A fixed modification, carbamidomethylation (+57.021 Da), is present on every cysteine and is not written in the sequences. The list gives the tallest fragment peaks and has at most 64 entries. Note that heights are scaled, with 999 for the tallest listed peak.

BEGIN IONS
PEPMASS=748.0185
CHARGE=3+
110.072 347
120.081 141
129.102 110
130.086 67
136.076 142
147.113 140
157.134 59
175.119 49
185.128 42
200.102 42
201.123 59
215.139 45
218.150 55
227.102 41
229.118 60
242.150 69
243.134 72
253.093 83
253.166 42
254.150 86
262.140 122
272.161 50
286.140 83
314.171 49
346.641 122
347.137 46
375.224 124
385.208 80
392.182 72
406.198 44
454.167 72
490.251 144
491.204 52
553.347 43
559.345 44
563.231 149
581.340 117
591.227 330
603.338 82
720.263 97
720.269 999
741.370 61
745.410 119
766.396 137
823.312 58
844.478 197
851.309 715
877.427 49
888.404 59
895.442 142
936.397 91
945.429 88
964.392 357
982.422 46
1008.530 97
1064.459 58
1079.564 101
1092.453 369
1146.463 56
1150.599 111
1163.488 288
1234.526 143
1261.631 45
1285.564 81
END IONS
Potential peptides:
* HDSNHEMLQAALEYIDLDK (confidence 99%)
Modifications: none | Theoretical neutral mass: 2241.0372 Da | Precursor mass error: -1.6 ppm | Bond coverage: 16 of 18 | Neutral mass: 2241.034 Da
Explained peaks: [(720.269, "b6"), (851.309, "b7"), (1092.453, "b9"), (964.392, "b8"), (110.072, "Imm-H"), (591.227, "b5"), (1163.488, "b10"), (563.231, "a5"), (490.251, "y4"), (1234.526, "b11"), (136.076, "Imm-Y"), (895.442, "y7"), (147.113, "y1"), (766.396, "y6"), (375.224, "y3"), (262.140, "y2"), (1150.599, "y10"), (129.102, "y1-H2O"), (1079.564, "y9"), (1008.530, "y8"), (936.397, "a8"), (253.093, "b2"), (603.338, "y5"), (385.208, "int(AALE)"), (454.167, "b4"), (392.182, "int(YID)"), (243.134, "int(LE)"), (242.150, "int(LQ)"), (130.086, "y1-NH3"), (229.118, "int(ID)"), (157.134, "int(AL-CO)"), (201.123, "int(ID-CO)"), (1064.459, "a9"), (823.312, "a7"), (1146.463, "b10-NH3"), (314.171, "int(ALE)"), (877.427, "y7-H2O"), (1261.631, "y11-NH3"), (215.139, "int(LE-CO)"), (406.198, "int(LEY)"), (200.102, "int(QA)"), (185.128, "int(AL)")]

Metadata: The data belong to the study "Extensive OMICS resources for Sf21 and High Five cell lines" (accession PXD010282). Species listed for the study: Spodoptera frugiperda and Trichoplusia ni. Recorded for this sample: strain: Sf21; material: cells; extract: tryptic peptides, high pH reversed-phase prefractionated; method: MaxQuant Andromeda peak list, HCD FTMS. The protease used was trypsin. These are deconvoluted peaks, so an ion of higher charge, the precursor included, can appear at its 1+ m/z.